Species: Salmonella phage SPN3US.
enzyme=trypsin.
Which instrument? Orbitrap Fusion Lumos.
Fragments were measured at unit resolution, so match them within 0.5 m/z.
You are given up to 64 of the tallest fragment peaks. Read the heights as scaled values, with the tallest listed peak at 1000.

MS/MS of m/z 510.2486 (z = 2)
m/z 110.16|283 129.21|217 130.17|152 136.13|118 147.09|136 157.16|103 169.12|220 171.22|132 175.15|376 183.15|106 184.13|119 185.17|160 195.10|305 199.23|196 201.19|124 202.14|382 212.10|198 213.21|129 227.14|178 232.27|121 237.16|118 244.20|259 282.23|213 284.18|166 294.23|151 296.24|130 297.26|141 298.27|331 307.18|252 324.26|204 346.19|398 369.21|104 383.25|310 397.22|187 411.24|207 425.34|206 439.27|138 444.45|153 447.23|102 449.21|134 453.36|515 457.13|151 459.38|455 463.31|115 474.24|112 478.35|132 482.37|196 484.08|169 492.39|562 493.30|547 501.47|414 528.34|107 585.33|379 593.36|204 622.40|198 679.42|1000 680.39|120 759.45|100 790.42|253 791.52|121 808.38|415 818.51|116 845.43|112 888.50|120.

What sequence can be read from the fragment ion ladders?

The precursor's neutral mass is 1018.483 Da, given m/z 510.2486 and charge 2+.

Starting from water plus a proton (19.018), the y series reads from the C-terminus:
y1 175.15: +156.13 = R
y2 232.27: +57.12 = G
y3 346.19: +113.92 = N
y4 459.38: +113.19 = L/I
y5 622.40: +163.02 = Y
y6 679.42: +57.02 = G
y7 808.38: +128.96 = E
Delta (MH+ - last y): 211.11 = a gap that fits N + P (order open)

b series, read from the N-terminus, starting from a proton (1.007):
b2 212.10: +211.09 = a gap that fits N + P (order open)
b? 845.43: +633.33 = an unresolved gap
Subtract the last b ion from the whole peptide (MH+, less water): 156.05 = R

Sequence with mass gaps: (211.09 Da)EGYLNGR. Mass does not tell L from I, so L stands for either.

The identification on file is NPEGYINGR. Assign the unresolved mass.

- NP: calculated 211.096, observed 211.09
Its calculated mass is 1018.483 Da, and the precursor gives 1018.483.

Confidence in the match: very high, 99%
Ions assigned: 136.13 Imm-Y, 157.16 y1-18, 175.15 y1, 184.13 a2, 195.10 b2-17, 212.10 b2, 232.27 y2, 346.19 y3, 453.36 y8^2+, 459.38 y4, 501.47 prec-18^2+, 622.40 y5, 679.42 y6, 680.39 y6 isotope, 790.42 y7-18, 791.52 y7-18 isotope, 808.38 y7, 845.43 b8